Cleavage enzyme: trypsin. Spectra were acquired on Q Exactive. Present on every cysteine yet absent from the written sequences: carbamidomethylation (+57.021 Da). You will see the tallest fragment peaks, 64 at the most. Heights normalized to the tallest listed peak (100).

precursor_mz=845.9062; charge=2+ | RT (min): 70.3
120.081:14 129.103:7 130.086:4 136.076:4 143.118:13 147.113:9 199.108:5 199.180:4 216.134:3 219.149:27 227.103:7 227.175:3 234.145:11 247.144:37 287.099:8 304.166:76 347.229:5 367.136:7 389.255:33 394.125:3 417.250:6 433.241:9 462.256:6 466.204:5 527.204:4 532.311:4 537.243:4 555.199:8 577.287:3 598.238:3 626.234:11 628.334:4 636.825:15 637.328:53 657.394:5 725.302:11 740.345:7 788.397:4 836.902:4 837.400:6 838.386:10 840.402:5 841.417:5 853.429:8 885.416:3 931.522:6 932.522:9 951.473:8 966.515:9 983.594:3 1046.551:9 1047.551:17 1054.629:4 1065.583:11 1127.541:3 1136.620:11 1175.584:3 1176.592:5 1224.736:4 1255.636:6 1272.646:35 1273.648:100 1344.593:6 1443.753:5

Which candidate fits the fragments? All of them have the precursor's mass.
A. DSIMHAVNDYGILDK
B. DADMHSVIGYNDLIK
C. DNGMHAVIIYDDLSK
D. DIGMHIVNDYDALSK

C (DNGMHAVIIYDDLSK). Count the b and y ions that match: 2 for A, 2 for B, 18 for C and 5 for D.

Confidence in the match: 99%
Identified fragments: {"y1-H2O+": 129.103, "y1-NH3+": 130.086, "Imm-Y": 136.076, "y1+": 147.113, "y2-H2O+": 216.134, "y2+": 234.145, "b3+": 287.099, "y3+": 347.229, "internal-YDD": 394.125, "y4+": 462.256, "a5+": 527.204, "b5+": 555.199, "y5+": 577.287, "a6+": 598.238, "b6+": 626.234, "y11-H2O++": 628.334, "b7+": 725.302, "y6+": 740.345, "y14++": 788.397, "prec-H2O++": 836.902, "prec-NH3++": 837.400, "b8+": 838.386, "y7+": 853.429, "b9+": 951.473, "y8+": 966.515, "y9+": 1065.583, "y10+": 1136.620, "b12+": 1344.593}